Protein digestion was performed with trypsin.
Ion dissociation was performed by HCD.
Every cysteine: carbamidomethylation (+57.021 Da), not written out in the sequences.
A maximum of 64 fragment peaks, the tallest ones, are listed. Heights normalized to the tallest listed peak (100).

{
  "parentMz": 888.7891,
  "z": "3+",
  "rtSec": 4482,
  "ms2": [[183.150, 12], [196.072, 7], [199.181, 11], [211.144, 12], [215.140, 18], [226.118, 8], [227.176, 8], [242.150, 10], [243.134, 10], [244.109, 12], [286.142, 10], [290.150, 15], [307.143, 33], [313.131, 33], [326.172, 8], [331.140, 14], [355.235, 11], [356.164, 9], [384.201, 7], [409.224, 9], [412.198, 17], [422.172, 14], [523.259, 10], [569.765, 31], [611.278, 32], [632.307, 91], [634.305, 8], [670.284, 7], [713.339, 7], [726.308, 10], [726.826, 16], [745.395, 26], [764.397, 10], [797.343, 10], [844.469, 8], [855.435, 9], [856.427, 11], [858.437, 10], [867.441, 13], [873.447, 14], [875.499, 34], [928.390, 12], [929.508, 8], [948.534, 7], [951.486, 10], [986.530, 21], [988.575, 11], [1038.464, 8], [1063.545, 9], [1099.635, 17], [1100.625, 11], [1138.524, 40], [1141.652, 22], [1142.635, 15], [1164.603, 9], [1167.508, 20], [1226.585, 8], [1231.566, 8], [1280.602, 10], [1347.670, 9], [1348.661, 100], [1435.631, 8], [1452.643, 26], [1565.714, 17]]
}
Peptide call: EIMALNHDNEIDGIIIQLPLDCK
Probability: 99%
Could also be: -
Mods: only the fixed ones | Molecular formula: C115H190N30O38S2 | Calculated monoisotopic mass: 2663.3299 Da | Intensity explained: 41% | Bond coverage: 13 of 22 | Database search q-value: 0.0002 | Measured neutral mass: 2663.345 Da
Explained peaks:
m/z 307.143: y2
m/z 422.172: y3
m/z 632.307: y5
m/z 745.395: y6
m/z 873.447: y7
m/z 986.530: y8
m/z 1099.635: y9
m/z 764.397: y20+++
m/z 243.134: b2
m/z 1038.464: b9
m/z 1167.508: b10
m/z 1280.602: b11
m/z 1452.643: b13
m/z 726.826: b13++
m/z 1565.714: b14
m/z 855.435: y7-H2O
m/z 856.427: y7-NH3
m/z 356.164: b3-H2O
m/z 1435.631: b13-NH3
m/z 951.486: b17-H2O++
m/z 215.140: a2
m/z 286.142: internal IDG
m/z 326.172: internal PLD
m/z 355.235: internal IIQ